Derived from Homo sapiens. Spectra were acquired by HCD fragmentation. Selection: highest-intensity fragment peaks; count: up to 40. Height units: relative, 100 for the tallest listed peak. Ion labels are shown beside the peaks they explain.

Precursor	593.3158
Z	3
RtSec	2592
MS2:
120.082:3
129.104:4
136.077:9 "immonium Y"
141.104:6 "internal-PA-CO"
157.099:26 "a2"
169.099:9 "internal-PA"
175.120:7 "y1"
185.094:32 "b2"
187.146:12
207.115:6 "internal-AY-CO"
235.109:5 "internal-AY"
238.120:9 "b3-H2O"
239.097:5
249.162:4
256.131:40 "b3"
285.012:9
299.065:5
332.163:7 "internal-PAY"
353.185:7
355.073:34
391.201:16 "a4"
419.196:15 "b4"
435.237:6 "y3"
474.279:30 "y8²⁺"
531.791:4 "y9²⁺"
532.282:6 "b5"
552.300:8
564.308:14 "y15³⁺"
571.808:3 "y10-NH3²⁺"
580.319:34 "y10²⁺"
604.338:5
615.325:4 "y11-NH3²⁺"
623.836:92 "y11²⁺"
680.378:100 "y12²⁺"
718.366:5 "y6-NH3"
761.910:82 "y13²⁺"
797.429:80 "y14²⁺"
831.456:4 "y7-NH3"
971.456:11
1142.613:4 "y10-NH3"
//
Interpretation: SPAYISPDVLSGRPYR
ID confidence: 99%
Modified residues: none
Elemental formula: C80H124N22O24
Theoretical neutral mass: 1776.9159 Da
Mass error: +5.4 ppm
Protein's organism: Homo sapiens
Residues whose order the peaks leave open: V9-R13, P14-Y15